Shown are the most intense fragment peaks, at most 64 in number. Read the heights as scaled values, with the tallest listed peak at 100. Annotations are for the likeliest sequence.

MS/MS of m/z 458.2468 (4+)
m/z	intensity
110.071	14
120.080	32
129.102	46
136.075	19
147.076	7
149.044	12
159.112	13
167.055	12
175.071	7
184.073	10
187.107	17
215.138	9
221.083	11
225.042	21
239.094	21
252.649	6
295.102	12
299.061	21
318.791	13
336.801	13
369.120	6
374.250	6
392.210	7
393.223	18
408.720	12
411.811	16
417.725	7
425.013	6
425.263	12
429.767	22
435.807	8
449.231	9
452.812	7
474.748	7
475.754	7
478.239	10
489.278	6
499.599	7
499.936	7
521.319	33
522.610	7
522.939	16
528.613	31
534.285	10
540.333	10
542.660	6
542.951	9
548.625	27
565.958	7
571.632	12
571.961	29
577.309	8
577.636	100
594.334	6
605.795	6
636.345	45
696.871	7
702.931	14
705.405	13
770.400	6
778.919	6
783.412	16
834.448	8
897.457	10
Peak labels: 393.223 (y3); 521.319 (y4); 636.345 (y5); 783.412 (y6); 392.210 (y6^2); 897.457 (y7); 449.231 (y7^2); 778.919 (y12^2); 548.625 (y13^3); 577.636 (y14^3); 187.107 (b2); 577.309 (b5); 252.649 (y4-NH3^2); 696.871 (y11-NH3^2); 770.400 (y12-NH3^2); 159.112 (a2); 478.239 (int. SSFR); 120.080 (immonium F)
Plausible peptides:
  VSSFRVKENFDKARF | 0.99
Mods: none | Calculated monoisotopic mass: 1828.9584 Da | Error: -0.2 ppm | Bonds covered: 9 of 14 | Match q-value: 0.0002 | Observed mass: 1828.958 Da

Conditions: The sample material stems from Homo sapiens. Digestion enzyme: none used. Recorded with HCD fragmentation (instrument: LTQ Orbitrap).